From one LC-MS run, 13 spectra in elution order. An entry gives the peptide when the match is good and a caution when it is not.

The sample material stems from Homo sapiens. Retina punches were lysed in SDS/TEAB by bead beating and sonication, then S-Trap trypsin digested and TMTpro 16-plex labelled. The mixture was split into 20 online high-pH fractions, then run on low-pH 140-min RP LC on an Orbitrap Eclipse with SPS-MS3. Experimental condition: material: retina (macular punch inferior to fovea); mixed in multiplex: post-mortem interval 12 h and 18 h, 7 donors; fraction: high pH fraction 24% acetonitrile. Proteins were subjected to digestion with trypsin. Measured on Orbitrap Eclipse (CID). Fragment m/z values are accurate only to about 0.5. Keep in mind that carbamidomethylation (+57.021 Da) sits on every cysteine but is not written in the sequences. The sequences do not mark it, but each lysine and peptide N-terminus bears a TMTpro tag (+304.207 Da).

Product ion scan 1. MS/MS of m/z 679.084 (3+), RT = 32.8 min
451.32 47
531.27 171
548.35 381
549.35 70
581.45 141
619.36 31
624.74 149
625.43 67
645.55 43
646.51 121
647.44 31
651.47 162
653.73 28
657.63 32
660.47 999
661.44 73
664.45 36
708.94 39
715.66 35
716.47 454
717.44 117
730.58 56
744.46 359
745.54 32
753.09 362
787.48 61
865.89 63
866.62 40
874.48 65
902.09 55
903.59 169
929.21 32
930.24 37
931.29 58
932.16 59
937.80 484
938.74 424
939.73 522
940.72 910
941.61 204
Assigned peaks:
y1 451.32
b2 531.27
y2 548.35
y2 isotope 549.35
b5++ 581.45
y3 619.36
b6++ 624.74
b7-H2O++ 651.47
b7++ 660.47
b8++ 708.94
y4 716.47
y4 isotope 717.44
b9++ 744.46
y9++ 753.09
y5 787.48
y6 874.48
First choice: PEPTKSAPAPK
Confidence: confident, 99%
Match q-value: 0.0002 | Stretches of unproven order: P1-E2, P3-K5

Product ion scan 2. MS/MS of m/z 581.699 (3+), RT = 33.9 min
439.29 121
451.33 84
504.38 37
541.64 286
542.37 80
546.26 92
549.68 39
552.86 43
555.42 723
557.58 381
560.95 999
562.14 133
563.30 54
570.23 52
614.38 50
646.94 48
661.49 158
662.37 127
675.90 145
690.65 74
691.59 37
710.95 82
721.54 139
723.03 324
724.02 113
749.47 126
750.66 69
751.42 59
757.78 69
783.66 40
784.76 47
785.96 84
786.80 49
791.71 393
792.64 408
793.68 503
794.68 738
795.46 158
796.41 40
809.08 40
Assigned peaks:
y1 451.33
b6++ 646.94
y3 661.49
First choice: DKTEPIK
Confidence: probable, 85%
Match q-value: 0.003 | Stretches of unproven order: D1-E4, P5-I6

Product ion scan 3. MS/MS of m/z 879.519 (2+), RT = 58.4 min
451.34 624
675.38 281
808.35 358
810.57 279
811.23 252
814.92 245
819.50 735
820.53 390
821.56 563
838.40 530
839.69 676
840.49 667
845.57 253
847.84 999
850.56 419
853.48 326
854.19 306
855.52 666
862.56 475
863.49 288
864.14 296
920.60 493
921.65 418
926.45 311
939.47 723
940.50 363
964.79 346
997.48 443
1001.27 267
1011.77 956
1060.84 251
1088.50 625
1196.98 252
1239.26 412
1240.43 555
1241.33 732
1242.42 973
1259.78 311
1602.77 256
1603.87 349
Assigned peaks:
y1 451.34
b3 675.38
a4 810.57
y5 819.50
y5 isotope 820.53
b4 838.40
y6 920.60
b5 939.47
b5 isotope 940.50
First choice: EQLYTPASLK
Confidence: confident, 99%
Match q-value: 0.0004 | Stretches of unproven order: E1-L3, P6-L9

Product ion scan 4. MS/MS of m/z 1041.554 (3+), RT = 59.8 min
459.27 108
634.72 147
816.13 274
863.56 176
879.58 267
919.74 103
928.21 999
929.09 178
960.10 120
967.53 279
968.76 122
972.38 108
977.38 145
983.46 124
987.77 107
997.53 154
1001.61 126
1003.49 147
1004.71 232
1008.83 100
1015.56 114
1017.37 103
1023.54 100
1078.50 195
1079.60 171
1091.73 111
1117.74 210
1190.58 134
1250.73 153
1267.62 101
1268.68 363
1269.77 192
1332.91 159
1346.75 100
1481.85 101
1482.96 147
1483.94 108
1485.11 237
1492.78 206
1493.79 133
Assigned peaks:
y4 459.27
b10++ 816.13
y17++ 879.58
y18++ 928.21
b3 997.53
y11-NH3 1190.58
b6-H2O 1250.73
b6 1268.68
b6 isotope 1269.77
b20++ 1332.91
y14 1492.78
y14 isotope 1493.79
First choice: MKEPSSPPPAPTSSTFGLQDGNLR
Confidence: probable, 90%
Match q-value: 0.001 | Stretches of unproven order: M1-E3, P4-S6, P8-A10, P11-D20, G21-R24

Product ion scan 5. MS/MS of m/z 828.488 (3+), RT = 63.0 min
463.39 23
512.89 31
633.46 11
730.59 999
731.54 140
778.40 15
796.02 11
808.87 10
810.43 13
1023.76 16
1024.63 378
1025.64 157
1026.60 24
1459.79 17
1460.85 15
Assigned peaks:
b7++ 463.39
b8++ 512.89
y11++ 730.59
y4 778.40
b8 1024.63
b8 isotope 1025.64
y11 1459.79
y11 isotope 1460.85
First choice: PAGPVQAVPPPPPVPTEPK
Confidence: possible, 60%

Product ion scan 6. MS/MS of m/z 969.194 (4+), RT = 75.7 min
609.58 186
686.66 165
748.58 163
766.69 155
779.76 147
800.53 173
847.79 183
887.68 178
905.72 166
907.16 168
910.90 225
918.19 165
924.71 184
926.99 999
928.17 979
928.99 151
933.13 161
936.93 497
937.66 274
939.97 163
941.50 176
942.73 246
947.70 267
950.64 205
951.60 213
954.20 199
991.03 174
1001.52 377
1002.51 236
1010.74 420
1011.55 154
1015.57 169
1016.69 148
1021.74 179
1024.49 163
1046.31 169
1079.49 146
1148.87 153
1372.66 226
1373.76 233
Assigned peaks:
y10 1001.52
y10 isotope 1002.51
y21++ 1010.74
y22++ 1046.31
b6 1079.49
First choice: DPECSWCQGACQAAPPPGTPLGACPAASCLGLGR
Confidence: possible, 60%

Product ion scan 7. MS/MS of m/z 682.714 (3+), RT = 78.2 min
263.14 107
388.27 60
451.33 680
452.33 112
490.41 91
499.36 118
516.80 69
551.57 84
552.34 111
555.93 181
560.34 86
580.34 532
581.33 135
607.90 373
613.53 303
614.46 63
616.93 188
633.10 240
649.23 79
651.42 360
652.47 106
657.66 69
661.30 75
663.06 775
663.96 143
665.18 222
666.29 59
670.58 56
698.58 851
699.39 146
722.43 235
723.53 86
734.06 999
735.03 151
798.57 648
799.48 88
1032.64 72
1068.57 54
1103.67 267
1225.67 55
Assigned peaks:
y1 451.33
y1 isotope 452.33
b6-H2O++ 490.41
b6++ 499.36
b7++ 555.93
y2 580.34
y2 isotope 581.33
b8++ 613.53
y3 651.42
y3 isotope 652.47
b9++ 663.06
b10++ 698.58
y4 722.43
y4 isotope 723.53
b11++ 734.06
b12++ 798.57
y7-NH3 1032.64
b8 1225.67
First choice: SLDFTELDVAAEK
Confidence: probable, 90%
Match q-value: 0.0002 | Stretches of unproven order: S1-E6

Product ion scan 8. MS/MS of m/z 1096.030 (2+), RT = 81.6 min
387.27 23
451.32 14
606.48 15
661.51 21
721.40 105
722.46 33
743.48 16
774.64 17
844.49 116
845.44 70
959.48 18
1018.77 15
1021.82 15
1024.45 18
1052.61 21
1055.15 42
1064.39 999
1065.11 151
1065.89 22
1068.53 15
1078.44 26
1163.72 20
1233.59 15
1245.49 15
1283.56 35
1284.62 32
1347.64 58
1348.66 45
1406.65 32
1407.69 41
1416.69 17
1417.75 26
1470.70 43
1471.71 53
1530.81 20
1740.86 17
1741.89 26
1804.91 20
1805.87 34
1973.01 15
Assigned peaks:
y3 387.27
b3 606.48
b4 721.40
b4 isotope 722.46
y7 743.48
y8 844.49
y8 isotope 845.44
y11 1163.72
b9 1347.64
b9 isotope 1348.66
y13 1470.70
b14 1804.91
First choice: GMLDM(ox)CGFDTGALDVIR
Confidence: probable, 90%
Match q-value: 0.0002 | Stretches of unproven order: G1-L3, M5-C6, G7-D9, G11-D14, V15-R17

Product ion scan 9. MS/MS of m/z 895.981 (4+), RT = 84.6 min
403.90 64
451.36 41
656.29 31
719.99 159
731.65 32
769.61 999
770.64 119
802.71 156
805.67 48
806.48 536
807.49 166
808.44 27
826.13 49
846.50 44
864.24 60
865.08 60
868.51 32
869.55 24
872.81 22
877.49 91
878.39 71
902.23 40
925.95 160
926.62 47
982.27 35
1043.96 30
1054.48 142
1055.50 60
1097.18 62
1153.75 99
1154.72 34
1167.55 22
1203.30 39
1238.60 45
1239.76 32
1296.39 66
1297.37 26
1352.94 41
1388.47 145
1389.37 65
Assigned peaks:
y4++ 403.90
y1 451.36
b7++ 719.99
b8++ 769.61
y4 806.48
y4 isotope 807.49
y5 877.49
b12++ 982.27
b14++ 1097.18
b15++ 1153.75
b16++ 1203.30
b17++ 1238.60
b18++ 1296.39
b19++ 1352.94
b20++ 1388.47
First choice: KGEQCNIVPDNVDDIVADLAPEEK
Confidence: probable, 90%
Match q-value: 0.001 | Stretches of unproven order: K1-I7, P9-V12, P21-E23

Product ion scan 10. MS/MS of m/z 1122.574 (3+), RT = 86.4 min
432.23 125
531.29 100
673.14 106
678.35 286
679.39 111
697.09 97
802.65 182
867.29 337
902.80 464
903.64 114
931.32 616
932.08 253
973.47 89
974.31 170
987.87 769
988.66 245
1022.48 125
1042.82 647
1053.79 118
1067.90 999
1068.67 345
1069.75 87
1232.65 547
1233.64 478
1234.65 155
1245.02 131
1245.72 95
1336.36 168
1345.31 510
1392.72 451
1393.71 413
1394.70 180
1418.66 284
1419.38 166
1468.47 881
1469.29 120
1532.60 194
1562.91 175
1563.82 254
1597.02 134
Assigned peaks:
y3 432.23
y4 531.29
y5 678.35
y5 isotope 679.39
y11++ 697.09
b11++ 802.65
b12++ 867.29
b13++ 902.80
b14++ 931.32
b15++ 987.87
b16++ 1067.90
y10 1232.65
y10 isotope 1233.64
b19++ 1245.02
y11 1392.72
y11 isotope 1393.71
b22++ 1418.66
y13 1562.91
First choice: LSHLDYDITLQEAGLCPQETVFVQER
Confidence: probable, 90%
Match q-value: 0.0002 | Stretches of unproven order: L1-Q11, P17-E19, T20-V21, Q24-R26

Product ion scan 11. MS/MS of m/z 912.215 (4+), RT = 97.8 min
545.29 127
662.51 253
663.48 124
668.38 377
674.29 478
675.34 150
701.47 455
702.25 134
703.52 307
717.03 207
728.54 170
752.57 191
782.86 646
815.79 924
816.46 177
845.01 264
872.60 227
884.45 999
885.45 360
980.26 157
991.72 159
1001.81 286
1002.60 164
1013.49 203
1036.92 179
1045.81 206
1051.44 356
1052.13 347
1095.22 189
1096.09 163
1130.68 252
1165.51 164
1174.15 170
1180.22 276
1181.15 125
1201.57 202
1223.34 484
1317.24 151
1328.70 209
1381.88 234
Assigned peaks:
y5 674.29
y5 isotope 675.34
b11++ 728.54
y7 884.45
y7 isotope 885.45
y23+++ 980.26
y8 1013.49
b14++ 1051.44
y10 1201.57
b17++ 1223.34
b19++ 1317.24
b20++ 1381.88
First choice: TSNTDGIDSFLDKVDEVSTEPIPESWR
Confidence: probable, 90%
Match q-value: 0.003 | Stretches of unproven order: T1-T4, D5-L11, D12-V14, D15-V17, S18-T19, P21-I22, P23-R27

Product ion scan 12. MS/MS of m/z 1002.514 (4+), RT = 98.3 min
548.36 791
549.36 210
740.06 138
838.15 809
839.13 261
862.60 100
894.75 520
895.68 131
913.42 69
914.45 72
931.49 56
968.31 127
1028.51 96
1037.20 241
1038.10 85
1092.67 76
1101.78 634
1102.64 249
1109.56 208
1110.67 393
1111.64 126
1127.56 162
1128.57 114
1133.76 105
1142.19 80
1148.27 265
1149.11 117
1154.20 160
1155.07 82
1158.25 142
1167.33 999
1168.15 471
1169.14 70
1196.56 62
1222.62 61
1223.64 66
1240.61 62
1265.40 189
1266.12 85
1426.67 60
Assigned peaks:
y2 548.36
y2 isotope 549.36
y10++ 740.06
y12++ 838.15
y5 862.60
y13++ 894.75
y14++ 968.31
b17++ 1037.20
b18-H2O++ 1101.78
b18++ 1110.67
y17++ 1133.76
b19-H2O++ 1158.25
b19++ 1167.33
b9 1196.56
b21++ 1265.40
b11 1426.67
First choice: YSSDPTGALTEDSIDDTFLPVPEYINQSVPK
Confidence: probable, 90%
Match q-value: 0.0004 | Stretches of unproven order: Y1-L9, T10-E11, D12-I14, D15-T17, P20-V21, P22-N26, Q27-V29, P30-K31

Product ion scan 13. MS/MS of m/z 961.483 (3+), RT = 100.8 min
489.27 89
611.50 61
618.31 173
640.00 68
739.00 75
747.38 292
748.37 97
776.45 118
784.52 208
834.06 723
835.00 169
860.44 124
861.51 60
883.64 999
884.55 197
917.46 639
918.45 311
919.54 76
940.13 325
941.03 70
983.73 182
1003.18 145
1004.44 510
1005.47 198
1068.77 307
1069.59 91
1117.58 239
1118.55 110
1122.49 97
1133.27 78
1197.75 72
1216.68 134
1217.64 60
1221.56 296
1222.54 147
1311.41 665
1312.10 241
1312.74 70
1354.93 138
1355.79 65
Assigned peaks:
y4 489.27
b7++ 611.50
y5 618.31
b8++ 640.00
y6 747.38
y6 isotope 748.37
b4 776.45
b10++ 784.52
b11++ 834.06
y7 860.44
y7 isotope 861.51
b12++ 883.64
y8 917.46
y8 isotope 918.45
b13++ 940.13
b14++ 983.73
b15-H2O++ 1003.18
y9 1004.44
y9 isotope 1005.47
b16++ 1068.77
y10 1117.58
b6 1122.49
b17++ 1133.27
b18++ 1197.75
y11 1216.68
y11 isotope 1217.64
b7 1221.56
b7 isotope 1222.54
b20++ 1311.41
b21++ 1354.93
First choice: TLQEWCVGCEVVLSGIEEQVSR
Confidence: confident, 99%
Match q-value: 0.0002 | Stretches of unproven order: T1-E4, W5-C6, C9-E10, Q19-V20